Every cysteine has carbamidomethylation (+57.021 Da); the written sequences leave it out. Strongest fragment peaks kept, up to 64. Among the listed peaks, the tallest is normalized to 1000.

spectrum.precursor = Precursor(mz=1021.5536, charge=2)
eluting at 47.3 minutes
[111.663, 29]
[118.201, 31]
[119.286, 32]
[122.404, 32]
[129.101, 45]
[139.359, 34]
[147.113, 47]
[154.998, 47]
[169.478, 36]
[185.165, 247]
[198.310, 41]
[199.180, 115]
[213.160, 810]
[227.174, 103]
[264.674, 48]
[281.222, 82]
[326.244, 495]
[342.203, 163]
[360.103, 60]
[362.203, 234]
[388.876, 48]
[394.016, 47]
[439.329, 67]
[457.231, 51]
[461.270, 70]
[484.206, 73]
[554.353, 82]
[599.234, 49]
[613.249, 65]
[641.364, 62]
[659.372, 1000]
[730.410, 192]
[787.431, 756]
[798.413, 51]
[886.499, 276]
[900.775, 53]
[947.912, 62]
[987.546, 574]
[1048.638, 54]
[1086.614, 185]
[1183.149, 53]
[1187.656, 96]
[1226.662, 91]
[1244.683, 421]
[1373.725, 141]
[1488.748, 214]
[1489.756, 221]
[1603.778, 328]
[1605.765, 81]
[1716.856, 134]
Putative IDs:
1) VLLLDN[Deamidated]EGTVTVGAPTVSGAK, probability 99%
Monoisotopic mass: 2041.0943 Da | Explained intensity: 87% | Protein: Large ribosomal subunit protein bL21 (rplU, A0A0T7ANU1) | Species: Prevotella intermedia | Residues whose order the peaks leave open: V1-L2, P15-T16, S18-A20
Fragment assignments:
[111.663, 29] [n/a]
[118.201, 31] [n/a]
[119.286, 32] [n/a]
[122.404, 32] [n/a]
[129.101, 45] [y1-H2O]
[139.359, 34] [n/a]
[147.113, 47] [y1]
[154.998, 47] [n/a]
[169.478, 36] [n/a]
[185.165, 247] [a2]
[198.310, 41] [n/a]
[199.180, 115] [int. LL-CO]
[213.160, 810] [b2]
[227.174, 103] [int. LL]
[264.674, 48] [n/a]
[281.222, 82] [n/a]
[326.244, 495] [b3]
[342.203, 163] [int. LLD]
[360.103, 60] [int. DN[Deamidated]E]
[362.203, 234] [y4]
[388.876, 48] [n/a]
[394.016, 47] [n/a]
[439.329, 67] [b4]
[457.231, 51] [int. LLDN[Deamidated]]
[461.270, 70] [y5]
[484.206, 73] [n/a]
[554.353, 82] [b5]
[599.234, 49] [n/a]
[613.249, 65] [n/a]
[641.364, 62] [y7-H2O]
[659.372, 1000] [y7]
[730.410, 192] [y8]
[787.431, 756] [y9]
[798.413, 51] [n/a]
[886.499, 276] [y10]
[900.775, 53] [n/a]
[947.912, 62] [n/a]
[987.546, 574] [y11]
[1048.638, 54] [n/a]
[1086.614, 185] [y12]
[1183.149, 53] [n/a]
[1187.656, 96] [y13]
[1226.662, 91] [y14-H2O]
[1244.683, 421] [y14]
[1373.725, 141] [y15]
[1488.748, 214] [y16]
[1489.756, 221] [y16 13C]
[1603.778, 328] [y17]
[1605.765, 81] [n/a]
[1716.856, 134] [y18]

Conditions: The material is from Prevotella intermedia ATCC 25611 = DSM 20706. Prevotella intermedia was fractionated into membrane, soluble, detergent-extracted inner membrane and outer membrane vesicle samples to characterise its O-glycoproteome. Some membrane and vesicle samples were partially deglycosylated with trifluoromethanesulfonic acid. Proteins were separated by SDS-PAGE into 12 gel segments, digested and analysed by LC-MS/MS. Sample details: strain: ATCC 25611. Proteolysis was carried out with trypsin. MS used: Orbitrap Fusion Lumos.